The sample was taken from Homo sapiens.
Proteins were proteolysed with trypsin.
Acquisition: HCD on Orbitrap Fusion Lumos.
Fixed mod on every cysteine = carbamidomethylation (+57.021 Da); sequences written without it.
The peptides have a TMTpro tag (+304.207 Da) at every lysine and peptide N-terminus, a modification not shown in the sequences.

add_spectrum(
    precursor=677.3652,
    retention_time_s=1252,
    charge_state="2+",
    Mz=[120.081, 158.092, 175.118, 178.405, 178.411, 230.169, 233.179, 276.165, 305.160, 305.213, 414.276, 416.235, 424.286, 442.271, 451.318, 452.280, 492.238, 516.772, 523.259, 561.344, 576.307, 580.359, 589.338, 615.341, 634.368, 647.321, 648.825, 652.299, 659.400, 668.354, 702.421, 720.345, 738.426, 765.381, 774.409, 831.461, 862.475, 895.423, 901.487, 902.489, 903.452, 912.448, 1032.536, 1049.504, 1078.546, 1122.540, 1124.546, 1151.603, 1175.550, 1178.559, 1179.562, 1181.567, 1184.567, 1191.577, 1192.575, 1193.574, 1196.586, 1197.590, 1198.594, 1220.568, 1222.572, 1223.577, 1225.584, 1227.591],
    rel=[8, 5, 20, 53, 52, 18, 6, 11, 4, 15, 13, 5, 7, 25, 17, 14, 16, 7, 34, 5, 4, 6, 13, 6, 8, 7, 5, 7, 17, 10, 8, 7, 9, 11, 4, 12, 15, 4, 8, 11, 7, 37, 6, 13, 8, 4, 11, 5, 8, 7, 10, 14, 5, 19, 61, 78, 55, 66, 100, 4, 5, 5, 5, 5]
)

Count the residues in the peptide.
It contains 9 residues.

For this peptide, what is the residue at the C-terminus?
Arginine (R)

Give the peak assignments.
175.118 [y1 +R] | 523.259 [y5] | 652.299 [y6 +E] | 765.381 [y7 +L] | 912.448 [y8 +F] | 442.271 [b1 +H] | 589.338 [b2 +F] | 702.421 [b3 +L] | 831.461 [b4 +E] | 416.235 [b4++] | 1032.536 [b7 +SGG] | 516.772 [b7++] | 158.092 [y1-NH3] | 305.160 [y2-NH3] | 895.423 [y8-NH3] | 414.276 [a1] | 561.344 [a2] | 668.354 [parent-H2O++] | 120.081 [imm. F] | 305.213 [tag ion]

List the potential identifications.
* HFLESGGFR [confident, 99%]

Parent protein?
Pyrroline-5-carboxylate reductase 2 (PYCR2, Q96C36), residues 243 to 251.

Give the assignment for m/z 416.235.
That peak, m/z 416.235, is b4++: the first 4 residues (HFLE), charge 2+.

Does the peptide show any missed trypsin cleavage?
Zero missed sites.